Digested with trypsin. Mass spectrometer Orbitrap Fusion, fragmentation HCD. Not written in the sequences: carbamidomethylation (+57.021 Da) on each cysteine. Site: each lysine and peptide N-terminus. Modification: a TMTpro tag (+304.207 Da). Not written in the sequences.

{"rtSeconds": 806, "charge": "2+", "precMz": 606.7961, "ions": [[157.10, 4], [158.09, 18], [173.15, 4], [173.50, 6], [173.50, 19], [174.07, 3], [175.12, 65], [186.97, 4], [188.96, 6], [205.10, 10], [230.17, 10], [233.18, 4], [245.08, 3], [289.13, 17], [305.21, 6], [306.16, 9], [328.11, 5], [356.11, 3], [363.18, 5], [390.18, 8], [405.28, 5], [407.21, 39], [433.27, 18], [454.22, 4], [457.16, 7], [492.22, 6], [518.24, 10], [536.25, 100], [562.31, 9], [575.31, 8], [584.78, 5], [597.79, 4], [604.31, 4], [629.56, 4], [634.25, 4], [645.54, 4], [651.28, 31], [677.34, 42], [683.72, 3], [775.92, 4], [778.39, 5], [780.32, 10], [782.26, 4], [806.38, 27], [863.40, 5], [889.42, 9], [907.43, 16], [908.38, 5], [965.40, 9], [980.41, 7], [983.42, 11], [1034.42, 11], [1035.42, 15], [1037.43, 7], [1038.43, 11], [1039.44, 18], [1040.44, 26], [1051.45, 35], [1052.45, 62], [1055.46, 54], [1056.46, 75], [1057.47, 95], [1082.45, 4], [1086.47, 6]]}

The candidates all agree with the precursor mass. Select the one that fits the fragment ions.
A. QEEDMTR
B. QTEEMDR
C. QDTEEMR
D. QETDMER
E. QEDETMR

(E)

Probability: 0.99
Peak labels: y1-NH3 at 158.09, y1 at 175.12, internal ED at 245.08, y2-NH3 at 289.13, intact tag at 305.21, y2 at 306.16, y3-NH3 at 390.18, a1 at 405.28, y3 at 407.21, b1 at 433.27, y4-H2O at 518.24, y4 at 536.25, b2 at 562.31, p-H2O++ at 597.79, y5-NH3 at 634.25, y5 at 651.28, b3 at 677.34, a4 at 778.39, y6 at 780.32, b4 at 806.38, b5-H2O at 889.42, b5 at 907.43